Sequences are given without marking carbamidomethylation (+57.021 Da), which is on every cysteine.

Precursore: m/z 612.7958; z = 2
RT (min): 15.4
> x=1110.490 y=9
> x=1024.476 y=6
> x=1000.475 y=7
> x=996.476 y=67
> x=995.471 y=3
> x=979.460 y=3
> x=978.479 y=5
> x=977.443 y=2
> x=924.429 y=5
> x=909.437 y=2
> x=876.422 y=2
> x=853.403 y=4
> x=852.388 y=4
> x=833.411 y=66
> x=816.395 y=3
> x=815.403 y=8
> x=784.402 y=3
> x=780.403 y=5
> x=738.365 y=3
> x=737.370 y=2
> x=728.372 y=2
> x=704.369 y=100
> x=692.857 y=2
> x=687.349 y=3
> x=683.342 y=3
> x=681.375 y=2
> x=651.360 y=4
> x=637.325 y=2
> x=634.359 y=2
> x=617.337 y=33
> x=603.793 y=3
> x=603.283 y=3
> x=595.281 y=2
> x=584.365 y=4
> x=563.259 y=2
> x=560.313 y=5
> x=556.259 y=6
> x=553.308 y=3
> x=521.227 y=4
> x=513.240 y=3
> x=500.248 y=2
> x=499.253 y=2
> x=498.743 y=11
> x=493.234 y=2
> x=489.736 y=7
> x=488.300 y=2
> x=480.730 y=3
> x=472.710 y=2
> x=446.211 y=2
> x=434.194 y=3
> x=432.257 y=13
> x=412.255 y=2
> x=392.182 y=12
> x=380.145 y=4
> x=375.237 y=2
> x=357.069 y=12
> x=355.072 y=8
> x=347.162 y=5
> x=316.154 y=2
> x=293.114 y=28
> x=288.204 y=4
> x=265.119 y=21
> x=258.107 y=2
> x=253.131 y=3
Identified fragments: y2 = 288.204, y3 = 375.237, y4 = 432.257, y5 = 560.313, y6 = 617.337, y7 = 704.369, y8 = 833.411, y9 = 996.476, y9(2+) = 498.743, b3 = 392.182, b4 = 521.227, y7-NH3 = 687.349, y8-H2O = 815.403, y9-H2O(2+) = 489.736, a4 = 493.234, parent-H2O(2+) = 603.793, int YE-CO = 265.119, int YE = 293.114, int YES = 380.145
Candidate: DIYESGQGSIR
Confidence: 0.99
Other contenders: none in contention
Precursor error: -1.0 ppm | Share of listed intensity explained: 71% | Cleavages seen: 8 of 10 | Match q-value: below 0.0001 | Protein match: DNA topoisomerase (ATP-hydrolyzing) (MXAN_2485, Q1D9G9) | Residues: 280-290

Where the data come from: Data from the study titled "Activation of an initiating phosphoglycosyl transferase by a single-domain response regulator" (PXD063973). The sample originates from Myxococcus xanthus DK 1622. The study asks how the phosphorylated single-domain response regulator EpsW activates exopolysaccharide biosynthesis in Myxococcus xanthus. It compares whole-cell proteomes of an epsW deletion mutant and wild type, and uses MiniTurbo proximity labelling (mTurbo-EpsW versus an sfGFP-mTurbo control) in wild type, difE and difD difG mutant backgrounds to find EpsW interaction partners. Proteins were cut into peptides with trypsin. MS instrument: Orbitrap Exploris 480 | fragmentation: HCD.